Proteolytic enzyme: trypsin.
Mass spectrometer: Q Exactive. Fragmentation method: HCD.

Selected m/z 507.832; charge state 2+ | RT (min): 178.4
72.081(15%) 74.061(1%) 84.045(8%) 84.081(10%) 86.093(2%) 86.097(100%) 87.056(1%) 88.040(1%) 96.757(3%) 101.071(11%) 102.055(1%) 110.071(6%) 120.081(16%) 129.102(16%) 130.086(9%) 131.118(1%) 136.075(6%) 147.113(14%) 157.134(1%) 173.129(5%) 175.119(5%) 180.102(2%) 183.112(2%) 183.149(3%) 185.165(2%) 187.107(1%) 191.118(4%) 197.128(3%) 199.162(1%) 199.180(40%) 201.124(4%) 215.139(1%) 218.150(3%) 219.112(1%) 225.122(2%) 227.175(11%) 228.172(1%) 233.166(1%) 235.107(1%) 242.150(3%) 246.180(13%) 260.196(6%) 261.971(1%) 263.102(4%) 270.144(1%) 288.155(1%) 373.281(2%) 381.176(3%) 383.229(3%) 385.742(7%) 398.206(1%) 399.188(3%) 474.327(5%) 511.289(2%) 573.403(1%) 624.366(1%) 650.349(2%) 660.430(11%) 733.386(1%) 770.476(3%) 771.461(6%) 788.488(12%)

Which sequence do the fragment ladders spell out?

The precursor ion at m/z 507.832 carries charge 2+, so its neutral mass is 1013.649 Da.

The y series is read from the C-terminus and starts from water plus a proton (19.018):
y1 147.113: +128.095 = K
y2 260.196: +113.083 = L/I
y3 373.281: +113.085 = L/I
y4 474.327: +101.046 = T
y5 573.403: +99.076 = V
y6 660.430: +87.027 = S
y7 788.488: +128.058 = Q
Remainder from the last y ion to MH+: 226.17 = possibly L/I + L/I

So far the sequence reads [226.17]QSVTLLK, with masses in place of the unread parts. Read L as L or I.

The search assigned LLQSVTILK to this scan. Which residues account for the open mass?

LL accounts for the 226.17 gap (calc. 226.168).
Peptide mass: 1013.648 Da (calculated).

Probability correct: 0.99
Ion assignments: 72.081 imm. V, 74.061 imm. T, 84.045 imm. Q-NH3, 84.081 imm. K-NH3, 86.097 imm. L/I, 101.071 imm. Q, 129.102 y1-H2O, 130.086 y1-NH3, 147.113 y1, 173.129 int(VT-CO), 183.112 int(VT-H2O), 187.107 int(SV), 197.128 int(TI-H2O), 199.180 a2, 201.124 int(VT), 215.139 int(TI), 227.175 b2, 242.150 int(LQ), 260.196 y2, 270.144 int(SVT-H2O), 288.155 int(SVT), 373.281 y3, 385.742 y7-H2O++, 474.327 y4, 573.403 y5, 624.366 b6-H2O, 660.430 y6, 770.476 y7-H2O, 771.461 y7-NH3, 788.488 y7